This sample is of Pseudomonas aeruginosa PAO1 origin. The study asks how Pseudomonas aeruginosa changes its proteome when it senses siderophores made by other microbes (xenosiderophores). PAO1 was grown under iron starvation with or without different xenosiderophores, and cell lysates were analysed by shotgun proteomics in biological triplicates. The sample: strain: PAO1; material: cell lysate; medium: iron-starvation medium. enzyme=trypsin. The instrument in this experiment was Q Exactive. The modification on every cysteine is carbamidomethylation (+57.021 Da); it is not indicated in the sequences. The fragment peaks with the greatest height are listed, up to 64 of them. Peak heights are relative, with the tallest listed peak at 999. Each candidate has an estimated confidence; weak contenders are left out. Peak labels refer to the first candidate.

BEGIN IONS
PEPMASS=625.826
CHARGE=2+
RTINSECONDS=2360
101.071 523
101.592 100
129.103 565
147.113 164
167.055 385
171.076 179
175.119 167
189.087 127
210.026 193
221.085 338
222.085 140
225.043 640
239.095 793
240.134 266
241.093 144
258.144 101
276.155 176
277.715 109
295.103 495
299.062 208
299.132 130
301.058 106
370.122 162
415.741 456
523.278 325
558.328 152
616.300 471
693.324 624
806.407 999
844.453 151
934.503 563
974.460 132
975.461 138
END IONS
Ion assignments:
806.407  y7
693.324  y6
129.103  y1-H2O
934.503  y8
101.071  Q immonium
171.076  b2-H2O
276.155  y2
147.113  y1
558.328  b5
844.453  b8
299.132  b3-H2O
189.087  b2
258.144  y2-H2O
Rank 1: STQKITNAMEK - confident, 99%
Mods: none; Monoisotopic mass: 1249.6336 Da; Matched intensity: 44%; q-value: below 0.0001; Source protein: ATP synthase gamma chain (atpG, Q9HT19); Location: 16-26; Protein's organism: Pseudomonas aeruginosa; Precursor neutral mass: 1249.637 Da